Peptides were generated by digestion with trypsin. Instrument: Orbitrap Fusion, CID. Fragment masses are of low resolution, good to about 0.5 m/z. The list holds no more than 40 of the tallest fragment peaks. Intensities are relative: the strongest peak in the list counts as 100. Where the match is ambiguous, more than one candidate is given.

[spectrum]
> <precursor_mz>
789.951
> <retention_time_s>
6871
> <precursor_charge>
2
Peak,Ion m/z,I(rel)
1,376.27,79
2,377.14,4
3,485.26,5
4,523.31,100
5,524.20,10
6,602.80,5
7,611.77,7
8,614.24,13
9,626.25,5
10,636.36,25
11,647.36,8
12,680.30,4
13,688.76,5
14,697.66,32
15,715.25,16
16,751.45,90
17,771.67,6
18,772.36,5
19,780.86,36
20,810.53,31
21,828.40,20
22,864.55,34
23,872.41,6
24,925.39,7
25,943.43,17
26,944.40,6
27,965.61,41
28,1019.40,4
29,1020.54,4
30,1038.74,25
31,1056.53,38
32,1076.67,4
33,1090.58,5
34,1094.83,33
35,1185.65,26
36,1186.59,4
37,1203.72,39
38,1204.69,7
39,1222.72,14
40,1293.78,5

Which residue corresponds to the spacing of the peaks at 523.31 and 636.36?
The interval measures 113.05 and matches leucine or isoleucine (L/I), residue mass 113.08.

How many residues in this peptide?
Residues: 12.

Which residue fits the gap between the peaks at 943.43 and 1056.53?
The spacing comes out at 113.10. That corresponds to leucine or isoleucine (L/I), residue mass 113.08.

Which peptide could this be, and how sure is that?
AITAQETIDLFK[+229.1629]
Est. probability: 0.99

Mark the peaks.
- 523.31: y2+
- 751.45: y4+
- 376.27: y1+
- 965.61: y6+
- 1203.72: b11+
- 1056.53: b10+
- 780.86: precursor-H2O++
- 864.55: y5+
- 1094.83: y7+
- 1185.65: b11-H2O+
- 636.36: y3+
- 828.40: b8+
- 943.43: b9+
- 715.25: b7+
- 1222.72: y8+
- 614.24: b6+
- 524.20: y2+ 13C
- 647.36: y9++
- 925.39: b9-H2O+
- 611.77: y8++
- 944.40: b9+ 13C
- 485.26: b5+
- 1293.78: y9+
- 602.80: y8-H2O++
- 1076.67: y7-H2O+
- 377.14: y1+ 13C

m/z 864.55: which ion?
m/z 864.55 represents y5+, namely the last 5 residues (IDLFK), charge 1+.